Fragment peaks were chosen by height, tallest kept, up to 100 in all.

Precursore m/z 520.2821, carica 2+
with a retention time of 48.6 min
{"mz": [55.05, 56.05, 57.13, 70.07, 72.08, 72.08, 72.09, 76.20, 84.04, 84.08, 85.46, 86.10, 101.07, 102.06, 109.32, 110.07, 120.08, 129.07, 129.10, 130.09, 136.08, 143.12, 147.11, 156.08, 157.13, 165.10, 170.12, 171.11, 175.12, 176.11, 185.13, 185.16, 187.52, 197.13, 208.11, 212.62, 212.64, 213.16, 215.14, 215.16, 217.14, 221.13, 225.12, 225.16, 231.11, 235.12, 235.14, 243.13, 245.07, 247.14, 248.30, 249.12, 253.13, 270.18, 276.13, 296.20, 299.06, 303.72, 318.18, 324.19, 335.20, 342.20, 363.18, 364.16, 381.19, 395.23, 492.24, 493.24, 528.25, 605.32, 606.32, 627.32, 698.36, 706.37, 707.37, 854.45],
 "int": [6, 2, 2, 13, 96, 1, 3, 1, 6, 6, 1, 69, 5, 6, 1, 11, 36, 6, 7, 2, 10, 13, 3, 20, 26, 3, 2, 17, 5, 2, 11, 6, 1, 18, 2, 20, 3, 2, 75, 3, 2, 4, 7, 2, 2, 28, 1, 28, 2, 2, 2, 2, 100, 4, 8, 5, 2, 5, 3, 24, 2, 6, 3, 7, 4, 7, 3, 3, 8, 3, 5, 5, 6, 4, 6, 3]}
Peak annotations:
mz,ion
156.08,y1
253.13,y2
381.19,y3
528.25,y4
627.32,y5
698.36,y6
243.13,b2
342.20,b3
235.12,y2-H2O
363.18,y3-H2O
364.16,y3-NH3
225.12,b2-H2O
324.19,b3-H2O
395.23,b4-H2O
102.06,a1
215.14,a2
143.12,int(VA-CO)
171.11,int(VA)
185.16,int(IV-CO)
213.16,int(IV)
247.14,int(VF)
270.18,int(VAV)
276.13,int(FQ)
318.18,int(AVF)
70.07,immonium P
72.08,immonium V
84.04,immonium E-H2O
86.10,immonium L/I
101.07,immonium Q
110.07,immonium H
120.08,immonium F
Proposed peptide: EIVAVFQPH (99%)
Elemental formula: C49H74N12O13 | Error: -0.2 ppm | Share of listed intensity explained: 75% | Backbone bonds with an ion: 7 of 8 | Neutral mass: 1038.550 Da | Order not shown by the fragments: E1-I2

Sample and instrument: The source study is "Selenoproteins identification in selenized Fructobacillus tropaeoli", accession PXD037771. Sample: Fructobacillus tropaeoli. Recorded for this sample: strain: CRL 2034; material: cell-free extract; medium: MRSf; time: 24 h growth; extract: size-exclusion chromatography selenium peak fraction, trypsin digest. Protein cleavage by trypsin. The measurements used Q Exactive HF as the mass spectrometer and HCD for fragmentation.